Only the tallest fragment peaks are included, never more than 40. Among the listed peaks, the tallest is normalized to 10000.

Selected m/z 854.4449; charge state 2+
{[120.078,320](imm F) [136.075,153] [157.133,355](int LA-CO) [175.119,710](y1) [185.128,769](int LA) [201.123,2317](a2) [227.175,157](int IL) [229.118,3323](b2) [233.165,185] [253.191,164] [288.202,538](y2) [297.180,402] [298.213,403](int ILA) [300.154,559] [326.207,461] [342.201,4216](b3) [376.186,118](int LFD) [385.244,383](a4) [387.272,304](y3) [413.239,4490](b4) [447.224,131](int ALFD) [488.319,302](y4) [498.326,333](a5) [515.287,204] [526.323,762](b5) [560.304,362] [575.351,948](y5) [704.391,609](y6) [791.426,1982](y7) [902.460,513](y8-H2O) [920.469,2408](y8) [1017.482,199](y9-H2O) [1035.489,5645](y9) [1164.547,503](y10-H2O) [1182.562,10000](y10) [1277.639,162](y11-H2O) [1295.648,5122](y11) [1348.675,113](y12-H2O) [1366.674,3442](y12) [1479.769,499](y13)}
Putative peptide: DILALFDESESTVLR
Confidence in the match: firm, 99%
Elemental formula: C75H122N18O27
Theoretical neutral mass: 1706.8727 Da
Precursor error: +1.5 ppm
Explained intensity: 95%
Bonds covered: 13 of 14
From protein: ER membrane protein complex subunit 1 (SMACR_01299, A0A8S8ZUR7)
Protein's organism: Sordaria macrospora
Precursor neutral mass: 1706.875 Da

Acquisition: Species of origin: Sordaria macrospora. Recorded for this sample: strain: R19027 (wild type); genotype: wild type; genome: PRJNA391581; material: mycelium; time: 7 days; medium: BMM liquid medium; method: trypsin digestion, pH 8. Protease: trypsin.